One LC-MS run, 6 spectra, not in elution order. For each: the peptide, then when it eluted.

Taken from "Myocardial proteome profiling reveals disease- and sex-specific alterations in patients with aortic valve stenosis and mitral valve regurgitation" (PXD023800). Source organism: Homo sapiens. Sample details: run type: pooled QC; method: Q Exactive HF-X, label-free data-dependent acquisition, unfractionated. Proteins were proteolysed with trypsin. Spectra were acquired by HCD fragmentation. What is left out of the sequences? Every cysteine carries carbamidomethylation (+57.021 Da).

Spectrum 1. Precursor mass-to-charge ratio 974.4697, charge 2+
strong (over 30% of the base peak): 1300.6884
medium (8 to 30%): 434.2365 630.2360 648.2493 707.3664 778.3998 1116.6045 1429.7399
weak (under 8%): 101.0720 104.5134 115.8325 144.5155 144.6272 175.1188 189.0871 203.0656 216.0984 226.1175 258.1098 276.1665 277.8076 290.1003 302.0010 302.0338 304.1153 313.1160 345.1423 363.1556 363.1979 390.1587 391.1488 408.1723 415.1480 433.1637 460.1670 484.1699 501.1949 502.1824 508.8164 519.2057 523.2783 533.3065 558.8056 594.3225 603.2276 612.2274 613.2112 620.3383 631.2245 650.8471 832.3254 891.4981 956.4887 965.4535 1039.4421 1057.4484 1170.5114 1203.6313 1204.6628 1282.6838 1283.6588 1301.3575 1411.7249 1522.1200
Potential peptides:
* TSN[+0.9840]SQEPSPQLASSVASTR: 99%
Marked peaks: 101.0720 is imm Q | 175.1188 is y1 | 189.0871 is b2 | 203.0656 is internal SN[+0.9840] | 216.0984 is internal SQ | 226.1175 is internal PQ | 258.1098 is internal QE | 276.1665 is y2 | 290.1003 is internal SN[+0.9840]S | 304.1153 is b3 | 345.1423 is internal SQE | 363.1979 is y3 | 391.1488 is b4 | 434.2365 is y4 | 460.1670 is internal N[+0.9840]SQE | 501.1949 is b5-H2O | 502.1824 is b5-NH3 | 519.2057 is b5 | 533.3065 is y5 | 558.8056 is y11^2 | 594.3225 is internal PSPQLA | 620.3383 is y6 | 630.2360 is b6-H2O | 631.2245 is b6-NH3 | 648.2493 is b6 | 650.8471 is y13^2 | 707.3664 is y7 | 778.3998 is y8 | 832.3254 is b8 | 891.4981 is y9 | 965.4535 is precursor-H2O^2 | 1039.4421 is b10-H2O | 1057.4484 is b10 | 1116.6045 is y11 | 1170.5114 is b11 | 1203.6313 is y12 | 1282.6838 is y13-H2O | 1283.6588 is y13-NH3 | 1300.6884 is y13 | 1411.7249 is y14-H2O | 1429.7399 is y14
Elution time: 90.0 minutes

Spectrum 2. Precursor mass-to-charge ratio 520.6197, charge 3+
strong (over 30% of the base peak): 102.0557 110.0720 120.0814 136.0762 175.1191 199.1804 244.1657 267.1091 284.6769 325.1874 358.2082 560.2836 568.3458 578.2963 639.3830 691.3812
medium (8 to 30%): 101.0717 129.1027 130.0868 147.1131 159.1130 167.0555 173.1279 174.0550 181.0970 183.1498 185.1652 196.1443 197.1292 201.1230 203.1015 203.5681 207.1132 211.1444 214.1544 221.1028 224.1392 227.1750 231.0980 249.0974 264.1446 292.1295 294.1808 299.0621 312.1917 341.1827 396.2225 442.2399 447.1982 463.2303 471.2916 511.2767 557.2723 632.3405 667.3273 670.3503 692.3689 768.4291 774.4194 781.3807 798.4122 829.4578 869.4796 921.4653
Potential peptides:
* EHPTLLTEAPLNPK: 99%
Marked peaks: 102.0557 is a1 | 110.0720 is imm H | 129.1027 is y1-H2O | 130.0868 is y1-NH3 | 147.1131 is y1 | 183.1498 is internal PL-CO | 199.1804 is internal LL-CO | 203.1015 is internal TE-CO | 211.1444 is internal PL | 227.1750 is internal LL | 231.0980 is internal TE | 244.1657 is y2 | 249.0974 is b2-H2O | 267.1091 is b2 | 284.6769 is y5^2 | 294.1808 is internal PTL-H2O | 312.1917 is internal PTL | 325.1874 is internal PLN | 341.1827 is y3-NH3 | 358.2082 is y3 | 396.2225 is internal APLN | 447.1982 is b4-H2O | 471.2916 is y4 | 560.2836 is b5-H2O | 568.3458 is y5 | 578.2963 is b5 | 639.3830 is y6 | 691.3812 is b6 | 768.4291 is y7 | 774.4194 is b7-H2O | 869.4796 is y8 | 921.4653 is b8
Elution time: 108.1 minutes

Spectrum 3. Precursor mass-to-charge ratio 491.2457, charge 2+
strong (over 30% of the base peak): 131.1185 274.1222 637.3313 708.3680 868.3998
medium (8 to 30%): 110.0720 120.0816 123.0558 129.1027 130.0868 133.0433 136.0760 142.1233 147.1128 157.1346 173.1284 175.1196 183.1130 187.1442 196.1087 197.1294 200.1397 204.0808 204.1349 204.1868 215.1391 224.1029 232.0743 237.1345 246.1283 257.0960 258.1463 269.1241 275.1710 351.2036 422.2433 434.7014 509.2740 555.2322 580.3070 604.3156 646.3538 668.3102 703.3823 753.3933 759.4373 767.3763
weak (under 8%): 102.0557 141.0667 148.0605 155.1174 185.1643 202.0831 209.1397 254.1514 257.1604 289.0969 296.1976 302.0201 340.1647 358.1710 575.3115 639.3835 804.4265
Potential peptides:
* ICAGASAFGK: 99%
Marked peaks: 120.0816 is imm F | 129.1027 is y1-H2O | 130.0868 is y1-NH3 | 133.0433 is imm C(cam) | 147.1128 is y1 | 204.0808 is internal CA-CO | 204.1349 is y2 | 232.0743 is internal CA | 246.1283 is a2 | 274.1222 is b2 | 289.0969 is internal CAG | 351.2036 is y3 | 422.2433 is y4 | 434.7014 is y9^2 | 509.2740 is y5 | 580.3070 is y6 | 637.3313 is y7 | 708.3680 is y8 | 868.3998 is y9
Elution time: 46.0 minutes

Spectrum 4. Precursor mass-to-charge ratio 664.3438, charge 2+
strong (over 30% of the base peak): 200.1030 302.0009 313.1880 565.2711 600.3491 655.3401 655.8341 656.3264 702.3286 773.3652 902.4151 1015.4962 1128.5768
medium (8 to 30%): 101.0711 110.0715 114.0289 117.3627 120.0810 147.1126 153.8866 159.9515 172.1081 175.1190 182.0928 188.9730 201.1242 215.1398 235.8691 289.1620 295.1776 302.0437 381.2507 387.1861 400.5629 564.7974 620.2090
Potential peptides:
* QALIEAHFENR: 99%
Marked peaks: 101.0711 is a1 | 110.0715 is imm H | 120.0810 is imm F | 172.1081 is a2 | 175.1190 is y1 | 182.0928 is b2-H2O | 200.1030 is b2 | 289.1620 is y2 | 295.1776 is b3-H2O | 313.1880 is b3 | 387.1861 is y6^2 | 564.7974 is y9^2 | 565.2711 is y4 | 655.3401 is precursor-H2O^2 | 655.8341 is precursor-NH3^2 | 702.3286 is y5 | 773.3652 is y6 | 902.4151 is y7 | 1015.4962 is y8 | 1128.5768 is y9
Elution time: 198.4 minutes

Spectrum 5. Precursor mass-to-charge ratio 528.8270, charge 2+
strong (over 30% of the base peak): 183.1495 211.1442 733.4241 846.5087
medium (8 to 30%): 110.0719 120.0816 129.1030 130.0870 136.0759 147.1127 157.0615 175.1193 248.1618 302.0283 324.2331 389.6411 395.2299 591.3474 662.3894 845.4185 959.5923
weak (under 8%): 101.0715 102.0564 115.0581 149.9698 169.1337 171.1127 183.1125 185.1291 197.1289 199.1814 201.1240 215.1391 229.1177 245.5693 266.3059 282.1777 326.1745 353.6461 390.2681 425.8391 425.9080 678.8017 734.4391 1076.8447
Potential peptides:
* PIIAAPVFTK: 99%
Marked peaks: 120.0816 is imm F | 129.1030 is y1-H2O | 130.0870 is y1-NH3 | 147.1127 is y1 | 169.1337 is internal PV-CO | 183.1495 is a2 | 185.1291 is internal IA | 197.1289 is internal PV | 211.1442 is b2 | 248.1618 is y2 | 395.2299 is y3 | 591.3474 is y5 | 662.3894 is y6 | 733.4241 is y7 | 846.5087 is y8 | 959.5923 is y9
Elution time: 131.6 minutes

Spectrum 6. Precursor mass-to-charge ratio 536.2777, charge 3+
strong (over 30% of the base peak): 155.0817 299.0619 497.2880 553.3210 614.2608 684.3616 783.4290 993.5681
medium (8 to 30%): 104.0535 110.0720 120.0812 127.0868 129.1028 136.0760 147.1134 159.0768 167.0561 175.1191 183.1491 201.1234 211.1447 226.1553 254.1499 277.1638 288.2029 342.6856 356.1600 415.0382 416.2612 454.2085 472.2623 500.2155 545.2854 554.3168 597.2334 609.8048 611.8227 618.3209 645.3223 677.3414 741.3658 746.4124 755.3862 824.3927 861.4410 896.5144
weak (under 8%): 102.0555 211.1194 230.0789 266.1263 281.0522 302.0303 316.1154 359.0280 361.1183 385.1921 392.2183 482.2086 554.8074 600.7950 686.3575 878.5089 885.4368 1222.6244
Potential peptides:
* PGVMDNPLVMHQLR: 99%
Marked peaks: 104.0535 is imm M | 110.0720 is imm H | 127.0868 is a2 | 155.0817 is b2 | 175.1191 is y1 | 183.1491 is internal PL-CO | 211.1447 is internal PL | 226.1553 is a3 | 230.0789 is internal DN | 254.1499 is b3 | 266.1263 is internal HQ | 277.1638 is y4^2 | 288.2029 is y2 | 342.6856 is y5^2 | 361.1183 is internal MDN | 385.1921 is b4 | 392.2183 is y6^2 | 416.2612 is y3 | 482.2086 is b5-H2O | 497.2880 is y8^2 | 500.2155 is b5 | 553.3210 is y4 | 597.2334 is b6-NH3 | 611.8227 is y10^2 | 614.2608 is b6 | 677.3414 is y11^2 | 684.3616 is y5 | 755.3862 is y13^2 | 783.4290 is y6 | 824.3927 is b8 | 896.5144 is y7 | 993.5681 is y8
Elution time: 130.3 minutes